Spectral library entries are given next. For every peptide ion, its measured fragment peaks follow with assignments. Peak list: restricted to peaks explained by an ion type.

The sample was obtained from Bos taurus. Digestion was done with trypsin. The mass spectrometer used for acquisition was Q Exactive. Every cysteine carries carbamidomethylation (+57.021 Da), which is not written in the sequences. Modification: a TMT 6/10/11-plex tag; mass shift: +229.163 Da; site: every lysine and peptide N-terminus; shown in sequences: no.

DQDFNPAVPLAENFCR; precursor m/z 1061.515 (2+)
120.081/0.13 <imm(F)>;
158.092/0.07 <y1-NH3>;
169.097/0.10 <int. PA>;
175.119/0.26 <y1>;
183.149/0.10 <int. PL-CO>;
211.144/0.12 <int. PL>;
230.170/0.85 <whole tag>;
282.182/0.09 <int. PLA>;
318.123/0.12 <y2-NH3>;
345.197/0.46 <b1>;
411.224/0.11 <int. PLAE>;
445.259/0.11 <a2>;
473.255/0.15 <b2>;
579.233/0.08 <y4-NH3>;
588.282/1.00 <b3>;
596.259/0.25 <y4>;
707.356/0.11 <a4>;
735.350/0.24 <b4>;
821.396/0.15 <a5>;
832.371/0.08 <b5-NH3>;
849.393/0.74 <b5>;
946.442/0.14 <b6>;
1006.475/0.80 <y8>;
1017.481/0.35 <b7>;
1052.998/0.18 <p-NH3 2+>;
1088.553/0.09 <a8>;
1105.548/0.11 <y9>;
1116.551/0.37 <b8>;
1273.639/0.55 <y11>;
1534.746/0.25 <y13>
Estimated confidence: high, 99%

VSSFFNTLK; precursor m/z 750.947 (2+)
120.081/0.19 <imm(F)>;
230.171/1.00 <whole tag>;
301.244/0.19 <a1>;
329.239/0.21 <b1>;
376.276/0.27 <y1>;
416.272/0.10 <b2>;
475.309/0.04 <a3>;
489.361/0.09 <y2>;
503.304/0.10 <b3>;
590.408/0.06 <y3>;
622.378/0.06 <a4>;
650.372/0.10 <b4>;
704.452/0.08 <y4>;
742.437/0.05 <p-NH3 2+>;
797.440/0.07 <b5>;
851.522/0.06 <y5>;
911.484/0.07 <b6>;
1012.531/0.05 <b7>;
1172.654/0.09 <y8>
Estimated confidence: high, 99%

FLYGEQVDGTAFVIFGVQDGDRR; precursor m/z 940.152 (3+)
101.071/0.14 <imm(Q)>;
102.055/0.11 <imm(E)>;
120.081/0.76 <imm(F)>;
136.076/0.48 <imm(Y)>;
166.113/0.12 <y2 2+>;
175.119/0.45 <y1>;
187.071/0.09 <int. GE>;
230.170/1.00 <whole tag>;
252.137/0.26 <y4 2+>;
331.220/0.31 <y2>;
349.245/0.08 <a1>;
377.238/0.22 <b1>;
486.246/0.07 <y4-NH3>;
490.319/0.20 <b2>;
503.268/0.12 <y4>;
653.386/0.20 <b3>;
710.406/0.10 <b4>;
819.421/0.22 <y15 2+>;
839.447/0.24 <b5>;
967.507/0.23 <b6>;
1066.575/0.10 <b7>;
1181.606/0.13 <b8>;
1410.712/0.07 <b11>
Estimated confidence: high, 99%

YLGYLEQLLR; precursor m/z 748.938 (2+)
101.071/0.21 <imm(Q)>;
102.055/0.12 <imm(E)>;
136.076/0.56 <imm(Y)>;
158.093/0.13 <y1-NH3>;
175.119/0.56 <y1>;
230.170/1.00 <whole tag>;
365.240/0.15 <a1>;
393.233/0.30 <b1>;
506.318/0.11 <b2>;
529.347/0.14 <y4>;
563.342/0.12 <b3>;
726.403/0.24 <b4>;
839.488/0.15 <b5>;
968.524/0.15 <b6>;
991.562/0.15 <y8>;
1096.583/0.13 <b7>;
1104.643/0.19 <y9>
Estimated confidence: high, 99%

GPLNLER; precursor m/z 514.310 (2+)
102.056/0.12 <imm(E)>;
112.088/0.13 <imm(R-NH3)>;
158.093/0.18 <y1-NH3>;
175.119/1.00 <y1>;
200.140/0.05 <int. LN-CO>;
228.135/0.06 <int. LN>;
230.171/0.62 <whole tag>;
259.198/0.07 <a1>;
287.137/0.07 <y2-NH3>;
287.192/0.27 <b1>;
304.161/0.06 <y2>;
325.187/0.10 <int. PLN>;
384.246/0.05 <b2>;
469.335/0.10 <a3>;
497.330/0.22 <b3>;
583.376/0.07 <a4>;
611.373/0.58 <b4>;
696.465/0.07 <a5>;
724.460/0.13 <b5>;
741.427/0.09 <y6>;
825.499/0.05 <a6>;
853.491/0.17 <b6>
Estimated confidence: high, 99%